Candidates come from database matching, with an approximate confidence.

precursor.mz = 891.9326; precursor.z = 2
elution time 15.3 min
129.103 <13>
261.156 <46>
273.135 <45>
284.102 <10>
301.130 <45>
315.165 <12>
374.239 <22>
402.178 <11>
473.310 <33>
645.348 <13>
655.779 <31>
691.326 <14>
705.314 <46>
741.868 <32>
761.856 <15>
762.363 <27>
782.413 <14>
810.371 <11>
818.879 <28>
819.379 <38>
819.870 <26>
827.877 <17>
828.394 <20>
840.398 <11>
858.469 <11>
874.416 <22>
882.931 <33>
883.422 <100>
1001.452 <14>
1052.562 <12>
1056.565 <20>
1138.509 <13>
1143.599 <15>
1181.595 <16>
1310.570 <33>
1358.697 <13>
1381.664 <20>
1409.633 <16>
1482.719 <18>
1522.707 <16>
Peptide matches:
1) NWTAEENRHGDVLNK: 99%
Modified residues: none
Monoisotopic mass: 1781.8445 Da
Precursor mass error: +3.4 ppm
Matched intensity: 78%
Cleavages seen: 10 of 14
Source protein: Acyl-(Acyl-carrier-protein) desaturase (Celly_1131, F0RFL1)
Protein positions: 108-122
Measured neutral mass: 1781.851 Da
Residues whose order the peaks leave open: N1-W2, A4-E5, N7-R8, G10-D11
Assignments: 261.156 = y2, 374.239 = y3, 473.310 = y4, 645.348 = y6, 782.413 = y7, 1052.562 = y9, 1181.595 = y10, 1381.664 = y12, 1482.719 = y13, 741.868 = y13^2+, 301.130 = b2, 402.178 = b3, 1001.452 = b8, 1138.509 = b9, 1310.570 = b11, 655.779 = b11^2+, 1409.633 = b12, 705.314 = b12^2+, 1522.707 = b13, 761.856 = b13^2+, 818.879 = b14^2+, 129.103 = y1-18, 284.102 = b2-17, 810.371 = b14-17^2+, 273.135 = a2, 882.931 = prec-18^2+, 883.422 = prec-17^2+, 819.379 = b14^2+ isotope

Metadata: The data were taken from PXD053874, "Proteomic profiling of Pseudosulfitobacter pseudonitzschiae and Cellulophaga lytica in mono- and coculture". The study covers Cellulophaga lytica and Pseudosulfitobacter pseudonitzschiae. The sample: material: cells from agar colonies; medium: RMAR agar (1.2% agar). Proteins were subjected to digestion with trypsin. MS2 spectra: HCD, acquired on Orbitrap Exploris 480.